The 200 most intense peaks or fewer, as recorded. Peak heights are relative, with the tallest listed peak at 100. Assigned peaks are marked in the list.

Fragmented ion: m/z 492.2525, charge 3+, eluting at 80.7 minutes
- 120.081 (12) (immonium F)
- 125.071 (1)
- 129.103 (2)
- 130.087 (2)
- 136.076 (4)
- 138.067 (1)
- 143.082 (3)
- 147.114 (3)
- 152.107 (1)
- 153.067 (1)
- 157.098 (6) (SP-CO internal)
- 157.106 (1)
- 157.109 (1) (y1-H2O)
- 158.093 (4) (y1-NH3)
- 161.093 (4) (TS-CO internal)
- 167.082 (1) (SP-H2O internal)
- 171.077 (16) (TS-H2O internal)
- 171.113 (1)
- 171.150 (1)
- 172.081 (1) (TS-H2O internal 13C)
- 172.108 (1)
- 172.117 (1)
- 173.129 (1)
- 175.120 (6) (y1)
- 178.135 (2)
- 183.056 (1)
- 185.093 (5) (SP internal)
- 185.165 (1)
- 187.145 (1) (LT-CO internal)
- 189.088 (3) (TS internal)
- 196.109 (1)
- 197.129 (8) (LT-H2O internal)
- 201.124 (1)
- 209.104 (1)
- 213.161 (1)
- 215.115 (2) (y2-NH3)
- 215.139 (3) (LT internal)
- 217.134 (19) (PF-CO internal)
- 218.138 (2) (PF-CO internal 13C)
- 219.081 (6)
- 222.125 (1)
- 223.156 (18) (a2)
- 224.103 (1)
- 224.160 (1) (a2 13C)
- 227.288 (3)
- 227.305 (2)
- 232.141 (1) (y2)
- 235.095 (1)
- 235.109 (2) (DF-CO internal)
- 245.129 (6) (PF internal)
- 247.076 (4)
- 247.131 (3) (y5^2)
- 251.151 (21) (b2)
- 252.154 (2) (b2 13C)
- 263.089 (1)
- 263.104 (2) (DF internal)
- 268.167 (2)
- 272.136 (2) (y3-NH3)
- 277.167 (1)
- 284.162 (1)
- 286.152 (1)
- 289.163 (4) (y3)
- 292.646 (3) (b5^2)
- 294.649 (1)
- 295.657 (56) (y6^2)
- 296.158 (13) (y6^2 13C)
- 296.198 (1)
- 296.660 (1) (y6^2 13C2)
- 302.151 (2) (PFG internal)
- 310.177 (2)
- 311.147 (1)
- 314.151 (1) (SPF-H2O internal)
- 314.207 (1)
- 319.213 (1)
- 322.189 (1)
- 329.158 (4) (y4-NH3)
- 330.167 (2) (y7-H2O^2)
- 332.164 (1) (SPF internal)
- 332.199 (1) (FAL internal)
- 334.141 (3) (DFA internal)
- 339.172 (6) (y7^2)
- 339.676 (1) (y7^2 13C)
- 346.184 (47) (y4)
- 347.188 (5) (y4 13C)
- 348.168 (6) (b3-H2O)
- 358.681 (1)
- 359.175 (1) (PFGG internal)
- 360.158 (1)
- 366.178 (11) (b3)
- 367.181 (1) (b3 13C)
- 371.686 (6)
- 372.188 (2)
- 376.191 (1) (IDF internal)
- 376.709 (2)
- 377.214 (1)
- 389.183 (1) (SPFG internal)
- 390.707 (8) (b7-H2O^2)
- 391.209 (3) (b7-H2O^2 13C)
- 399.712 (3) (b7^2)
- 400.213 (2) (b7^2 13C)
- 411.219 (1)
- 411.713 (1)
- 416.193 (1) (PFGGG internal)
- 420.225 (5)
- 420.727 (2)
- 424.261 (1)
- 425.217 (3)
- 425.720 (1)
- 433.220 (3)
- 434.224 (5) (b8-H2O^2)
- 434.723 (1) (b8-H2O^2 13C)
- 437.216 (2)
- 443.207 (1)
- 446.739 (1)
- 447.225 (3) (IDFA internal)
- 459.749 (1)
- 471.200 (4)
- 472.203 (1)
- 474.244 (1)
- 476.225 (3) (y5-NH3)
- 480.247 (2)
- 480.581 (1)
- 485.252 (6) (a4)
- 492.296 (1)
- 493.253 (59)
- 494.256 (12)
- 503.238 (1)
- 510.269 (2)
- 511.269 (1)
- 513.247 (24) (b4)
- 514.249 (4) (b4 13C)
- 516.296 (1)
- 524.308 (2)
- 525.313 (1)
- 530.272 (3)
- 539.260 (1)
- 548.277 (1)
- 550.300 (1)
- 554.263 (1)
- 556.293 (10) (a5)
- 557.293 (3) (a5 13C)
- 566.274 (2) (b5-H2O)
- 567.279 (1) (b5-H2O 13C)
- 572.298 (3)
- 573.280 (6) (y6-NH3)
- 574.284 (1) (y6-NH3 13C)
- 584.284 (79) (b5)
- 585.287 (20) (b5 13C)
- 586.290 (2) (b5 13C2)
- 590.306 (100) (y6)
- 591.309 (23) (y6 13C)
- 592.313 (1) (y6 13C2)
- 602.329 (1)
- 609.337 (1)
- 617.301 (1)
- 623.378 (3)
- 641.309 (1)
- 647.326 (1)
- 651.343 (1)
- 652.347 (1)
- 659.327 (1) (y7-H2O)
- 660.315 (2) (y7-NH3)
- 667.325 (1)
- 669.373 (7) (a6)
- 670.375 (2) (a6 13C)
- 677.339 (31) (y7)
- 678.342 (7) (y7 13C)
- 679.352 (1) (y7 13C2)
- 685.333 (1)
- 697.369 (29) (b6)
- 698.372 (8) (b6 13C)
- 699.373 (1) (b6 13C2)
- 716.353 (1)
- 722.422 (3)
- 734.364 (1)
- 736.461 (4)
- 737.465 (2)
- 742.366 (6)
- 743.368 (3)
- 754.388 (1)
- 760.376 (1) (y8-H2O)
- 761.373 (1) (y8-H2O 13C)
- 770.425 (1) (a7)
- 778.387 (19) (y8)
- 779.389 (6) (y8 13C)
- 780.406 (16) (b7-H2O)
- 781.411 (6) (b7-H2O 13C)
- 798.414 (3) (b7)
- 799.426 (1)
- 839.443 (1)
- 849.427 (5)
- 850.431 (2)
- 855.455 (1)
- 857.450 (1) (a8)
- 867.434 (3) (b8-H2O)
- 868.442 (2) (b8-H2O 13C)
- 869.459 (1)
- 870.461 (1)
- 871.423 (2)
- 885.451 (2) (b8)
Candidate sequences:
1) HIDFALTSPFGGGR, very high, 99%
Chemical formula: C67H99N19O19
Theoretical neutral mass: 1473.7365 Da
Cleavages seen: 12 of 13
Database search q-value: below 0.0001
From protein: Small ribosomal subunit protein uS4z (RPS9B, Q9LXG1)
Taxon: Arabidopsis thaliana
Measured neutral mass: 1473.736 Da
Residues whose order the peaks leave open: H1-I2

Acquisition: Taxon: Arabidopsis thaliana. Experimental condition: strain: Col-0; material: seedlings, 7-day-old; extract: streptavidin pull-down of biotinylated proteins, on-bead trypsin digest. The protease used was trypsin. Instrument: Orbitrap Exploris 480; fragmentation: HCD.